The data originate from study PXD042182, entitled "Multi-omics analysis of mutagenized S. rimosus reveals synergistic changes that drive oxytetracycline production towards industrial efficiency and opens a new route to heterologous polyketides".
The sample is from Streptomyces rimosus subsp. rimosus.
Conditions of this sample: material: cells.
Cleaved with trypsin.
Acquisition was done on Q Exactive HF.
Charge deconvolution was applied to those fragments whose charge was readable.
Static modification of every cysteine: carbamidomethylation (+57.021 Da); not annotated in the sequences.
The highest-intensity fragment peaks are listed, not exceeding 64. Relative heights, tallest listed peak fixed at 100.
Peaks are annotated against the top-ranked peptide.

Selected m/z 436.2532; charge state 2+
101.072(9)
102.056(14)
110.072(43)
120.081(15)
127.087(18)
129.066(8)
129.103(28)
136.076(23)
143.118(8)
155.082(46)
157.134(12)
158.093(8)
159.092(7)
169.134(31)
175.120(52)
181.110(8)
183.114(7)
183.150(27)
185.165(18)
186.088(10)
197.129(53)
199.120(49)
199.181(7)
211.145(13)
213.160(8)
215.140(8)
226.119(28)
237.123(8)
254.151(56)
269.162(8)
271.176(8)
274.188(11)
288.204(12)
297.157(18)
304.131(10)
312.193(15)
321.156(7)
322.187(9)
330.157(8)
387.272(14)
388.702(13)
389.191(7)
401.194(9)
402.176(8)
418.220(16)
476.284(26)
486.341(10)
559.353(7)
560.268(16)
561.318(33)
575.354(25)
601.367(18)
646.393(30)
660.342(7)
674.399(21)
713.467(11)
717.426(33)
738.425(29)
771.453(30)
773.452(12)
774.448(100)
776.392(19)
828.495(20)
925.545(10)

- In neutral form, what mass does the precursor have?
  By the relation M = (m/z − 1.00728) × 2, M is 870.492 Da.

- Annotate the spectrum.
  175.120 = y1 +R, 288.204 = y2 +I, 476.284 = y4 +TS, 575.354 = y5 +V, 646.393 = y6 +A, 717.426 = y7 +A, 774.448 = y8 +G, 155.082 = b2 +PG, 226.119 = b3 +A, 297.157 = b4 +A, 158.093 = y1-NH3, 271.176 = y2-NH3, 127.087 = a2, 269.162 = a4

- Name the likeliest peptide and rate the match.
  PGAAVTSIR, 99%

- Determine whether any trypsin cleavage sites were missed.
  There are none.